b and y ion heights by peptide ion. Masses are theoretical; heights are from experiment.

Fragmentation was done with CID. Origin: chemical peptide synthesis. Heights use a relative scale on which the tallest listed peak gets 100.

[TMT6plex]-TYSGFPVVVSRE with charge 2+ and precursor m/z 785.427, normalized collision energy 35
304.162 2 y_2
331.218 23 b_1
344.703 2 y_6^2
391.194 8 y_3
393.229 3 y_7^2
466.764 10 y_8^2
490.262 13 y_4
494.281 20 b_2
495.274 11 y_9^2
538.790 2 y_10^2
581.313 3 b_3
589.330 12 y_5
638.335 61 b_4
688.399 42 y_6
711.901 100 b_11^2
785.403 4 b_5
882.456 7 b_6
932.520 16 y_8
981.524 44 b_7
989.541 36 y_9
1076.573 43 y_10
1080.593 38 b_8
1179.661 19 b_9
1239.637 43 y_11
1266.693 6 b_10

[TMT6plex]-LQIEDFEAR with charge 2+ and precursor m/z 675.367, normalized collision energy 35
246.156 38 y_2
343.254 12 b_1
471.313 15 b_2
504.243 1 y_8^2
522.267 77 y_4
584.397 11 b_3
637.294 12 y_5
713.440 16 b_4
766.337 5 y_6
828.466 100 b_5
879.421 9 y_7
975.535 10 b_6
1007.479 12 y_8
1104.578 54 b_7
1175.615 12 b_8

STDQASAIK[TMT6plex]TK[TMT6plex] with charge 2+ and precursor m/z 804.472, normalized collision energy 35
376.276 10 y_1
477.323 13 y_2
503.210 2 b_5
509.855 8 y_5^2
553.371 12 y_6^2
588.889 12 y_7^2
590.242 4 b_6
652.919 100 y_8^2
661.279 2 b_7
710.432 19 y_9^2
760.956 10 y_10^2
774.363 5 b_8
834.581 25 y_3
947.665 20 y_4
1018.703 8 y_5
1105.734 14 y_6
1131.621 11 b_9
1176.772 5 y_7
1232.668 6 b_10

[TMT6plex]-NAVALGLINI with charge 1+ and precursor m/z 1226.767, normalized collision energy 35
344.213 3 b_1
415.250 14 b_2
514.319 34 b_3
585.356 43 b_4
698.440 51 b_5
713.456 2 y_7
755.461 60 b_6
868.545 100 b_7
883.561 1 y_9
981.629 94 b_8
1095.672 50 b_9

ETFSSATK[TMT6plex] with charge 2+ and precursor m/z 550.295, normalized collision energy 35
231.098 2 b_2
318.200 1 y_4^2
361.716 3 y_5^2
376.276 70 y_1
378.166 4 b_3
435.250 20 y_6^2
465.198 9 b_4
477.323 100 y_2
485.774 5 y_7^2
623.267 19 b_6
635.393 28 y_4
722.425 21 y_5
724.315 12 b_7
869.493 6 y_6

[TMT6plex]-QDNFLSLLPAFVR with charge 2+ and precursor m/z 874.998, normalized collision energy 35
358.229 14 b_1
473.256 49 b_2
492.293 2 y_4
581.853 5 y_10^2
587.299 19 b_3
589.346 42 y_5
702.430 26 y_6
734.367 28 b_4
815.514 28 y_7
847.451 100 b_5
902.546 33 y_8
934.483 16 b_6
1015.630 26 y_9
1047.567 30 b_7
1160.651 58 b_8
1162.698 19 y_10
1276.741 60 y_11
1328.741 5 b_10
1391.768 23 y_12
1475.810 5 b_11
1574.878 14 b_12

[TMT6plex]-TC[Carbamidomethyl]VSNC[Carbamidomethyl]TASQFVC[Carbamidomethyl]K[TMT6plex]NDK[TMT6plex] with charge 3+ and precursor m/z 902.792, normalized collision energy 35
331.218 5 b_1
376.276 53 y_1
481.805 5 y_4^2
491.249 11 b_2
561.821 16 y_5^2
590.317 12 b_3
605.346 7 y_3
611.355 7 y_6^2
677.349 8 b_4
684.889 8 y_7^2
748.918 7 y_8^2
791.392 18 b_5
792.434 22 y_9^2
827.953 13 y_10^2
878.477 10 y_11^2
951.423 7 b_6
958.492 1 y_12^2
962.604 10 y_4
1015.514 9 y_13^2
1051.515 9 b_14^2
1052.470 8 b_7
1059.030 38 y_14^2
1108.537 17 b_15^2
1122.634 16 y_5
1123.507 15 b_8
1166.050 100 b_16^2
1188.579 20 y_16^2
1210.539 5 b_9
1221.703 16 y_6
1338.598 5 b_10
1368.771 6 y_7
1485.666 5 b_11
1496.830 1 y_8
1583.862 4 y_9
1584.735 7 b_12
1654.899 2 y_10
1744.765 1 b_13

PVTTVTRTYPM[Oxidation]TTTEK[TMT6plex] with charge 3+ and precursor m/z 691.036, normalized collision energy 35
298.176 3 b_3
376.276 10 y_1
399.224 2 b_4
428.748 2 b_8^2
478.252 1 y_6^2
498.292 4 b_5
505.318 16 y_2
510.280 2 b_9^2
526.778 55 y_7^2
558.806 4 b_10^2
599.340 3 b_6
606.366 27 y_3
608.310 10 y_8^2
632.324 7 b_11^2
658.834 7 y_9^2
682.848 2 b_12^2
707.414 10 y_4
733.371 10 b_13^2
736.884 8 y_10^2
755.441 5 b_7
783.895 4 b_14^2
787.408 44 y_11^2
808.461 8 y_5
836.943 16 y_12^2
848.417 5 b_15^2
856.489 7 b_8
887.466 22 y_13^2
937.990 100 y_14^2
955.497 2 y_6
987.524 4 y_15^2
1019.552 28 b_9
1052.550 5 y_7

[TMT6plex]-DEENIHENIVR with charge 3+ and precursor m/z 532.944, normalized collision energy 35
175.119 8 y_1
251.161 2 y_4^2
274.187 4 y_2
345.197 8 b_1
384.212 59 y_6^2
387.271 5 y_3
440.754 19 y_7^2
474.240 15 b_2
484.238 57 b_6^2
497.775 14 y_8^2
501.314 48 y_4
548.759 25 b_7^2
562.296 6 y_9^2
603.282 21 b_3
605.781 27 b_8^2
626.818 9 y_10^2
630.357 100 y_5
662.323 31 b_9^2
711.857 13 b_10^2
717.325 64 b_4
767.416 51 y_6
830.409 70 b_5
880.500 2 y_7